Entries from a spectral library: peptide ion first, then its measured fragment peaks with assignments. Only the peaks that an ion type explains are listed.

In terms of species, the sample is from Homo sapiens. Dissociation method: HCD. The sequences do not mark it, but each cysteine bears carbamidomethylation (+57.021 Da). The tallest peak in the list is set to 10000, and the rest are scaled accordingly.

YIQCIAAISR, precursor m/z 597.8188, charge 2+
84.045,"1445" [imm. Q-NH3]
86.097,"7524" [imm. L/I]
101.071,"3420" [imm. Q]
136.076,"7251" [imm. Y]
158.092,"141" [y1-NH3]
175.119,"1327" [y1]
185.129,"160" [int. IA]
242.149,"648" [int. IQ]
245.124,"372" [y2-NH3]
249.160,"10000" [a2]
261.101,"158" [int. QC-CO]
262.151,"1981" [y2]
277.155,"2207" [b2]
289.096,"749" [int. QC]
315.701,"220" [y6++]
345.161,"162" [int. CIA]
375.234,"742" [y3]
387.203,"656" [b3-H2O]
402.181,"210" [int. IQC]
405.213,"1665" [b3]
416.195,"175" [int. CIAA]
446.272,"2595" [y4]
450.740,"4316" [y8-H2O++]
517.310,"4934" [y5]
565.242,"197" [b4]
630.393,"2979" [y6]
790.423,"7183" [y7]
900.467,"495" [y8-H2O]
901.455,"1785" [y8-NH3]
918.482,"8140" [y8]
1031.572,"374" [y9]
Chance of being right: 99%

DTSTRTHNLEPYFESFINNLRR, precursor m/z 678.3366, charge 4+
102.056,"857" [imm. E]
110.072,"3496" [imm. H]
120.081,"6313" [imm. F]
136.076,"4082" [imm. Y]
175.119,"3203" [y1]
189.087,"2268" [a2]
199.072,"688" [b2-H2O]
200.140,"1242" [int. NL-CO]
215.139,"874" [int. LE-CO]
217.082,"981" [b2]
227.102,"626" [int. EP]
228.135,"911" [int. NL]
233.129,"2627" [int. PY-CO]
243.133,"591" [int. LE]
261.124,"1584" [int. PY]
277.120,"450" [int. FE]
400.190,"1842" [b7++]
408.192,"490" [int. PYF]
448.204,"724" [b8-H2O++]
448.699,"605" [b8-NH3++]
457.210,"7168" [b8++]
505.242,"457" [b9-NH3++]
510.293,"1798" [y8++]
513.753,"1370" [b9++]
537.235,"478" [int. EPYF]
561.260,"486" [b5]
574.814,"611" [y9++]
575.317,"725" [y9++ M+1]
578.273,"989" [b10++]
618.281,"530" [b11-NH3++]
648.348,"2639" [y10++]
655.365,"931" [y5-NH3]
662.316,"793" [b6]
729.879,"2238" [y11++]
769.895,"889" [y12-NH3++]
771.374,"507" [a7]
778.405,"10000" [y12++]
799.369,"1836" [b7]
832.091,"930" [y20+++]
832.425,"1621" [y20+++ M+1]
833.921,"739" [y13-H2O++]
842.927,"1155" [y13++]
899.466,"729" [y14++]
913.412,"750" [b8]
1002.549,"703" [y8-NH3]
1131.595,"490" [y9-NH3]
1155.539,"752" [b10]
1278.661,"548" [y10-NH3]
Chance of being right: 99%

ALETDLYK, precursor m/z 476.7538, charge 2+
129.103,"792" [y1-H2O]
130.087,"431" [y1-NH3]
136.076,"438" [imm. Y]
147.114,"882" [y1]
157.134,"10000" [a2]
185.129,"2964" [b2]
201.125,"202" [int. DL-CO]
213.087,"144" [int. ET-H2O]
215.140,"602" [int. LE-CO]
217.082,"115" [int. TD]
229.120,"149" [int. DL]
231.099,"101" [int. ET]
243.135,"506" [int. LE]
292.167,"344" [y2-H2O]
310.178,"2729" [y2]
314.173,"117" [b3]
328.116,"583" [int. ETD-H2O]
330.168,"632" [int. TDL]
346.126,"1202" [int. ETD]
423.263,"1256" [y3]
432.227,"309" [y7-H2O++]
459.210,"865" [int. LETD]
493.233,"128" [int. TDLY]
538.290,"698" [y4]
621.330,"122" [y5-H2O]
639.338,"3623" [y5]
750.370,"2500" [y6-H2O]
768.381,"9590" [y6]
881.465,"838" [y7]
Chance of being right: 99%

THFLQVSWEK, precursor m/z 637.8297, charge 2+
110.072,"2656" [imm. H]
120.082,"2289" [imm. F]
129.103,"2365" [y1-H2O]
130.087,"1473" [y1-NH3]
147.113,"2466" [y1]
159.092,"1478" [imm. W]
211.120,"326" [a2]
221.105,"548" [b2-H2O]
239.115,"10000" [b2]
242.149,"324" [int. LQ]
258.146,"2222" [y2-H2O]
274.120,"429" [int. SW]
276.156,"1801" [y2]
285.135,"689" [int. HF]
368.173,"471" [b3-H2O]
386.184,"4670" [b3]
389.219,"499" [int. FLQ]
462.236,"1455" [y3]
549.271,"2791" [y4]
587.312,"1699" [y9++]
627.325,"612" [b5]
648.340,"1959" [y5]
726.394,"745" [b6]
759.377,"508" [y6-NH3]
776.396,"1802" [y6]
889.482,"5410" [y7]
999.502,"475" [b8]
1036.552,"9185" [y8]
Chance of being right: 99%

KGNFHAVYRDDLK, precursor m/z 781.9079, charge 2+
110.072,"1197" [imm. H]
129.102,"3429" [y1-H2O]
130.086,"751" [y1-NH3]
147.113,"1526" [y1]
172.072,"244" [int. GN]
186.124,"270" [b2]
242.186,"259" [y2-H2O]
260.197,"2799" [y2]
283.140,"1338" [b3-NH3]
300.167,"320" [b3]
375.225,"933" [y3]
399.176,"231" [int. NFH]
419.240,"1083" [a4]
429.226,"282" [b4-H2O]
430.209,"1260" [b4-NH3]
447.236,"1074" [b4]
472.242,"247" [y4-H2O]
490.250,"311" [y4]
556.299,"1543" [a5]
558.794,"877" [y9++]
566.283,"647" [b5-H2O]
567.270,"732" [b5-NH3]
584.295,"3120" [b5]
594.800,"694" [b10++]
627.338,"516" [a6]
632.326,"268" [y10++]
643.307,"334" [b11-H2O++]
643.801,"1353" [b11-NH3++]
646.352,"304" [y5]
652.312,"8419" [b11++]
655.330,"1660" [b6]
689.345,"1132" [y11++]
699.847,"242" [b12-H2O++]
700.341,"654" [b12-NH3++]
708.854,"3731" [b12++]
717.860,"10000" [y12++]
726.402,"226" [a7]
754.400,"1603" [b7]
772.903,"5026" [precursor-H2O++]
773.398,"7705" [precursor-NH3++]
791.406,"327" [y6-H2O]
809.415,"2667" [y6]
908.484,"3481" [y7]
917.460,"595" [b8]
961.510,"666" [y8-H2O]
962.497,"309" [y8-NH3]
979.521,"7295" [y8]
1098.564,"699" [y9-H2O]
1099.554,"702" [y9-NH3]
1116.580,"5585" [y9]
1188.591,"913" [b10]
1245.636,"254" [y10-H2O]
1263.647,"1714" [y10]
1286.589,"788" [b11-NH3]
1303.621,"3709" [b11]
1377.690,"245" [y11]
1434.706,"1401" [y12]
Chance of being right: 99%

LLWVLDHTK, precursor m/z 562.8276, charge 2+
110.072,"1517" [imm. H]
129.102,"562" [y1-H2O]
130.087,"446" [y1-NH3]
147.113,"988" [y1]
159.092,"8213" [imm. W]
199.181,"10000" [a2]
227.176,"4512" [b2]
239.115,"263" [int. HT]
248.161,"470" [y2]
253.093,"322" [int. DH]
258.161,"2179" [int. WV-CO]
272.176,"315" [int. LW-CO]
286.155,"911" [int. WV]
300.170,"466" [int. LW]
367.209,"273" [y3-H2O]
385.219,"2485" [y3]
413.254,"560" [b3]
467.222,"376" [int. LDHT]
500.246,"1475" [y4]
595.322,"502" [y5-H2O]
613.332,"4363" [y5]
712.400,"4138" [y6]
880.474,"533" [y7-H2O]
898.478,"6270" [y7]
1011.560,"306" [y8]
1012.568,"359" [y8 M+1]
Chance of being right: 99%